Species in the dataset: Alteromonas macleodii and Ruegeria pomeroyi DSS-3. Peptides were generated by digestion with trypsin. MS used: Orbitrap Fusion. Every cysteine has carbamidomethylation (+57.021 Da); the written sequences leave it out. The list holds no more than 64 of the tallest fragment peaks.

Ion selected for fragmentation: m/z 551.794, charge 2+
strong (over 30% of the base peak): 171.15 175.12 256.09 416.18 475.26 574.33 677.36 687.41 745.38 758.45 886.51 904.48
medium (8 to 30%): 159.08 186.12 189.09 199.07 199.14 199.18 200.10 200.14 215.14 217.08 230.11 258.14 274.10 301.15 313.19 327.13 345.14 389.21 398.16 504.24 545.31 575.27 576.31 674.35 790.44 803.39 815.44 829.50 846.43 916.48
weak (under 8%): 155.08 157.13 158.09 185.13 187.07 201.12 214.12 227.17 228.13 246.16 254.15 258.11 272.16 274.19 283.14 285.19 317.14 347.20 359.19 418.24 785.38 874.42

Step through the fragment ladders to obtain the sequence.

The precursor sits at m/z 551.794 with charge 2+, so the neutral mass is 1101.573 Da.

The y series is read from the C-terminus and starts from water plus a proton (19.018):
y1 175.12: +156.10 = R
y2 246.16: +71.04 = A
y3 347.20: +101.04 = T
y4 418.24: +71.04 = A
y5 475.26: +57.02 = G
y6 574.33: +99.07 = V
y7 687.41: +113.08 = L/I
y8 758.45: +71.04 = A
y? 886.51: +128.06 = a mass that would fit Q, or A + G
MH+ - last y ion: 216.07 = a mass that would fit D + T, or E + S

Starting from a proton (1.007), the b series reads from the N-terminus:
b2 217.08: +216.07 = a mass that would fit D + T, or E + S
b3 274.10: +57.02 = G
b4 345.14: +71.04 = A
b5 416.18: +71.04 = A

Result: <216.07>GAALVGATAR, incomplete where a mass is shown. L is written for L/I.

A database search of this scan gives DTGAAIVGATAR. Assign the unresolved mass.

DT weighs 216.075, for the gap of 216.07.
Whole peptide: calculated 1101.578 Da, measured 1101.573.

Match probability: 99%
Interpreted peaks: 157.13: internal AI-CO, 158.09: y(1)-NH3, 159.08: internal TG, 175.12: y(1), 185.13: internal AI, 189.09: a(2), 199.07: b(2)-H2O, 200.10: internal GAA, 217.08: b(2), 228.13: internal VGA, 230.11: internal TGA, 246.16: y(2), 256.09: b(3)-H2O, 274.10: b(3), 301.15: internal TGAA, 317.14: a(4), 327.13: b(4)-H2O, 345.14: b(4), 347.20: y(3), 398.16: b(5)-H2O, 416.18: b(5), 418.24: y(4), 475.26: y(5), 574.33: y(6), 687.41: y(7), 758.45: y(8), 886.51: y(10)
Another precursor seems to contribute: VVNITSQSVR, 2+, precursor 551.81. Ions: 199.14: b(2), 274.19: y(2), 313.19: b(3), 576.31: y(5), 677.36: y(6), 790.44: y(7), 904.48: y(8)